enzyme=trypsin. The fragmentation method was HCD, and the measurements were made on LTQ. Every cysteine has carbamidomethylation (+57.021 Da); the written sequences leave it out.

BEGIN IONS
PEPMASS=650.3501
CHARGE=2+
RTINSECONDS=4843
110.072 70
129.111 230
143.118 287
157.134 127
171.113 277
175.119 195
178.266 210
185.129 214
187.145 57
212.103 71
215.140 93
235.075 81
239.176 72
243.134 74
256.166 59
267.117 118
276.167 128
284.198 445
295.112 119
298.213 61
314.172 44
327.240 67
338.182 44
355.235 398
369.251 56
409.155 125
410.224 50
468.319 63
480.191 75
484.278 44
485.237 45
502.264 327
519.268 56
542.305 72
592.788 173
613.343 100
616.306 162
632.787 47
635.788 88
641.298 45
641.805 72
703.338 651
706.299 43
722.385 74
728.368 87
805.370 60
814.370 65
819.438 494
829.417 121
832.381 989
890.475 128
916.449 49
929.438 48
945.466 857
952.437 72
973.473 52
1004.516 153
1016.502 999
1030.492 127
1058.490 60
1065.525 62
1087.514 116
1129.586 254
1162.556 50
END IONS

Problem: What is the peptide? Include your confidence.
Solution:
#1 AVIALESNPETR 99%

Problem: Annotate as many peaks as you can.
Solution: {"y1+": 175.12, "y2+": 276.17, "y4+": 502.26, "y5+": 616.31, "y6+": 703.34, "y7+": 832.38, "y8+": 945.47, "y9+": 1016.50, "y10+": 1129.59, "b2+": 171.11, "b3+": 284.20, "b4+": 355.24, "b5+": 468.32, "y4-NH3+": 485.24, "y7-H2O+": 814.37, "a2+": 143.12, "a4+": 327.24, "int. IA-CO": 157.13, "int. IA": 185.13, "int. NP": 212.10, "int. LE-CO": 215.14, "int. LE": 243.13, "int. IAL": 298.21, "int. ALE": 314.17}

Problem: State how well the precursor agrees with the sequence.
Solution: The calculated value is m/z 650.3488, and the resulting error is +2.0 ppm.